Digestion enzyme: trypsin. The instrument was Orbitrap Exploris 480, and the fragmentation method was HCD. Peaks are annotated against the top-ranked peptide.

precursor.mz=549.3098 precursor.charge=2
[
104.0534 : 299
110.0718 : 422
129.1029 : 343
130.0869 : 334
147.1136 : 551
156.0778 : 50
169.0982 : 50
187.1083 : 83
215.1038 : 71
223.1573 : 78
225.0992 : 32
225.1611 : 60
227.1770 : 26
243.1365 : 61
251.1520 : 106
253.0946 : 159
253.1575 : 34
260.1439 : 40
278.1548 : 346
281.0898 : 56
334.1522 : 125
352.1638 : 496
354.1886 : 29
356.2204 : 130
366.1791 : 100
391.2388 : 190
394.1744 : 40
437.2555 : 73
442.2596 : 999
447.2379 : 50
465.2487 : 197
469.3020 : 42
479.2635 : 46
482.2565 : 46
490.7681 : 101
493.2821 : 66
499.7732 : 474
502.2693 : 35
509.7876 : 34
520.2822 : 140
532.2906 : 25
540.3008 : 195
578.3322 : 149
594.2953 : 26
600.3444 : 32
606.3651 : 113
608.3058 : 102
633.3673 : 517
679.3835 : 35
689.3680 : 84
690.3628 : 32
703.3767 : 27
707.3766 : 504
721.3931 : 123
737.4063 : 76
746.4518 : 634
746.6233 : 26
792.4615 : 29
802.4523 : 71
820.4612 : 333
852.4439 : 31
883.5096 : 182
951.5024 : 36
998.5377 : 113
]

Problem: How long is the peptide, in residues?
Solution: 9 residues in total.

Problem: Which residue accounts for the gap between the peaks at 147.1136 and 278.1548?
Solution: The observed gap, 131.0412, agrees with the residue mass of methionine (M), 131.0405.

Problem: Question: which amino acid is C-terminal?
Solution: K, lysine.

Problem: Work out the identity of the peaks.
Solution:
ion	m/z
y1 +K	147.1136
y2 +M	278.1548
y3 +L	391.2388
y4 +E	520.2822
y5 +L	633.3673
y6 +L	746.4518
y7 +H	883.5096
y7(2+)	442.2596
y8 +D	998.5377
y8(2+)	499.7732
b2 +VD	215.1038
b3 +H	352.1638
b4 +L	465.2487
b5 +L	578.3322
b6 +E	707.3766
b6(2+)	354.1886
b7 +L	820.4612
b8 +M	951.5024
y1-H2O	129.1029
y1-NH3	130.0869
y2-H2O	260.1439
y4-H2O	502.2693
y8-H2O(2+)	490.7681
b3-H2O	334.1522
b4-H2O	447.2379
b6-H2O	689.3680
b7-H2O	802.4523
a2	187.1083
a4	437.2555
a6	679.3835
a7	792.4615
p-H2O(2+)	540.3008
int HL-CO	223.1573
int DH-CO	225.0992
int LL	227.1770
int LE	243.1365
int HL	251.1520
int DH	253.0946
int LLE	356.2204
int DHL	366.1791
int LLEL	469.3020
int DHLL	479.2635
int HLLE	493.2821
imm(M)	104.0534
imm(H)	110.0718

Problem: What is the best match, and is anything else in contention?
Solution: VDHLLELMK (very high, 99%)

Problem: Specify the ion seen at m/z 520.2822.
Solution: Identity of m/z 520.2822: y4 - the last 4 residues (ELMK), charge 1+.